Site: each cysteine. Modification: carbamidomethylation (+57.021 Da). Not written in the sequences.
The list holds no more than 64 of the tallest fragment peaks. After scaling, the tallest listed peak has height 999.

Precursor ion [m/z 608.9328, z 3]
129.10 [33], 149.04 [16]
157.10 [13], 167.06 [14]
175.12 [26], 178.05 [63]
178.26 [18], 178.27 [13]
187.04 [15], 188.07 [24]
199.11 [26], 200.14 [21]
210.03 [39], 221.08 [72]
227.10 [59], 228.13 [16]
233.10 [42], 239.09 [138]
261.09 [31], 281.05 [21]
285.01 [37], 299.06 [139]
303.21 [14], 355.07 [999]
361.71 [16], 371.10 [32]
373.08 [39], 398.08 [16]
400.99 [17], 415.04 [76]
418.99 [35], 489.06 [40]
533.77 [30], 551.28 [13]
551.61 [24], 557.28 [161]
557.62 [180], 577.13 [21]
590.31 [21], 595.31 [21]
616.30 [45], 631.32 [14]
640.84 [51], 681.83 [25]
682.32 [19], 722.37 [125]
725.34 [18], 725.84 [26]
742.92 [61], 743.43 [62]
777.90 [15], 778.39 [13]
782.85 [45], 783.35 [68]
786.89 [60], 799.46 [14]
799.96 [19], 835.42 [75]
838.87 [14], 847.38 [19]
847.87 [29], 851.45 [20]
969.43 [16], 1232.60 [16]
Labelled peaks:
mz,ion
631.32,y6
616.30,y12 2+
681.83,y13 2+ +M
725.34,y14 2+ +S
782.85,y15 2+ +D
847.38,y16 2+ +E
261.09,b2 +ME
129.10,y1-H2O
838.87,y16-NH3 2+
233.10,a2
725.84,y14 2+ isotope
783.35,y15 2+ isotope
847.87,y16 2+ isotope
Top candidate: MEDSMGGCGIRPWGSGK (90%)
PTMs: only the fixed ones
Formula: C74H117N23O25S3
Monoisotopic mass: 1823.7753 Da
Precursor mass error: +0.7 ppm
Bonds covered: 6 of 16
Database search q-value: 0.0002
Protein match: Intracellular hyaluronan-binding protein 4 (Habp4, Q9JKS5)
Taxon: Mus musculus
Neutral mass: 1823.777 Da
Order not shown by the fragments: G6-R11, P12-K17

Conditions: The sample was prepared from Mus musculus. The digesting enzyme was trypsin. Fragmentation was carried out by HCD, with Orbitrap Fusion Lumos as the instrument.